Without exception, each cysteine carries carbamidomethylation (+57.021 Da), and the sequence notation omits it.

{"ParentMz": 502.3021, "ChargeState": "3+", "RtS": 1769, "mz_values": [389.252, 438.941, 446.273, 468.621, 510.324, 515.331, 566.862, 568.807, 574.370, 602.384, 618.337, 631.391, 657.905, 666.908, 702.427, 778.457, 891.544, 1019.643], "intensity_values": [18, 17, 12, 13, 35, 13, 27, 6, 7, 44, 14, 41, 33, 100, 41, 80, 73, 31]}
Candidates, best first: {"TAEAIKLFGGKITR": "99%"}
Chemical formula: C68H117N19O19
Monoisotopic mass: 1503.8773 Da
Error: +4.8 ppm
Matched intensity: 92%
Backbone bonds with an ion: 10 of 13
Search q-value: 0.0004
Ion assignments: y_3 389.25, y_8++ 446.27, y_13+++ 468.62, y_9++ 510.32, y_10++ 566.86, y_5 574.37, y_11++ 602.38, y_6 631.39, y_12-H2O++ 657.91, y_12++ 666.91, y_13++ 702.43, y_7 778.46, y_8 891.54, y_9 1019.64

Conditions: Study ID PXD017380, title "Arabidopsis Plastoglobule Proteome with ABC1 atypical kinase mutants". The sample was obtained from Arabidopsis thaliana. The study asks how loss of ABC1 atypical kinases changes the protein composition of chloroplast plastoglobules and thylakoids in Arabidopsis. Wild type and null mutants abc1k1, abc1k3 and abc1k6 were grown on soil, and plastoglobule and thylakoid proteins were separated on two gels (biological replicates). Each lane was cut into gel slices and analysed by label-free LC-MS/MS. The sample: strain: Col-0; time: 2.5 weeks growth; medium: soil, 16 hour photoperiod. Enzyme: trypsin. These spectra were measured on Q Exactive.